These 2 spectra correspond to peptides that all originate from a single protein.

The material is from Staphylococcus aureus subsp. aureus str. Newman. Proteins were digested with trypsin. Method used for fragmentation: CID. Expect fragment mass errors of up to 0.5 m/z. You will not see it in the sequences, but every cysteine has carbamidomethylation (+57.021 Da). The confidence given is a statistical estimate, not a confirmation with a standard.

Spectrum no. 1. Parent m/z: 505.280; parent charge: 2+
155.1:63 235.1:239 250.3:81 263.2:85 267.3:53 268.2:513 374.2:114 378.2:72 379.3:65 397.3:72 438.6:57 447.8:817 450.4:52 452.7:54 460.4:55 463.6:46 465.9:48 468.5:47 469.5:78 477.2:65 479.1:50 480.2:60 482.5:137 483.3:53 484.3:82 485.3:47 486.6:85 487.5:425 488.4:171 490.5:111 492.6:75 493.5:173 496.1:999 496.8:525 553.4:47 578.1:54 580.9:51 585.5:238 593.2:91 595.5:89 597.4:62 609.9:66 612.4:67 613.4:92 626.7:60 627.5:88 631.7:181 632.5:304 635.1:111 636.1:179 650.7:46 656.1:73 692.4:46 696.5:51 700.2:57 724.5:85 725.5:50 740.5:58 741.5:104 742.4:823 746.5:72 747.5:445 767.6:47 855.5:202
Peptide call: DFDK(+8)VEIK(+8)
Estimated probability: 99%
Ions assigned: y1 155.1, a2 235.1, y2-H2O 250.3, b2 263.2, y2 268.2, b3 378.2, y3 397.3, y7++ 447.8, precursor-H2O++ 496.1, b5 613.4, y5 632.5, b6 742.4, y6 747.5, b7 855.5

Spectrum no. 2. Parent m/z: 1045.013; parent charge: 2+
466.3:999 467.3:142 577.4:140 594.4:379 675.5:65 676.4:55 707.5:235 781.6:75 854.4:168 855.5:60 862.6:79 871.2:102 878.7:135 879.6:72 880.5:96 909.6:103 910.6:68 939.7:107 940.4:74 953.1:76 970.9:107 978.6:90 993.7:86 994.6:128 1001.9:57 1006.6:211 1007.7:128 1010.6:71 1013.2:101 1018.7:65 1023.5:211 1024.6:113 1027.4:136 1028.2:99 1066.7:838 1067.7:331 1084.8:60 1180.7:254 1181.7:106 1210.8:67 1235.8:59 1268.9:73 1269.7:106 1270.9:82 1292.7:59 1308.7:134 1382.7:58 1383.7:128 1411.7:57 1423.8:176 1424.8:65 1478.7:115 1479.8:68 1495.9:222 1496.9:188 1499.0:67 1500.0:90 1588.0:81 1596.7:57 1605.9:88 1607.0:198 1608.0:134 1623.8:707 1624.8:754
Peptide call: LLEFYDQNPDFIQPPSR(+10)
Estimated probability: 99%
Ions assigned: y4 466.3, y4 M+1 467.3, y5-NH3 577.4, y5 594.4, y6 707.5, b6 781.6, y7 854.4, y7 M+1 855.5, b7 909.6, b7 M+1 910.6, b8-NH3 1006.6, b8-NH3 M+1 1007.7, b8 1023.5, b8 M+1 1024.6, y9 1066.7, y9 M+1 1067.7, y10 1180.7, y10 M+1 1181.7, b10 1235.8, y11 1308.7, b11 1382.7, y12 1423.8, y12 M+1 1424.8, b12-NH3 1478.7, b12-NH3 M+1 1479.8, b12 1495.9, b12 M+1 1496.9, b13-H2O 1605.9, b13 1623.8, b13 M+1 1624.8

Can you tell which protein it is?
Methionine--tRNA ligase (metG, P67578).

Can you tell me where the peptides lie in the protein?
LLEFYDQNPDFIQPPSR (181-197), DFDKVEIK (557-564).

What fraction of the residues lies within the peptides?
Coverage = 25/657 residues = 4%.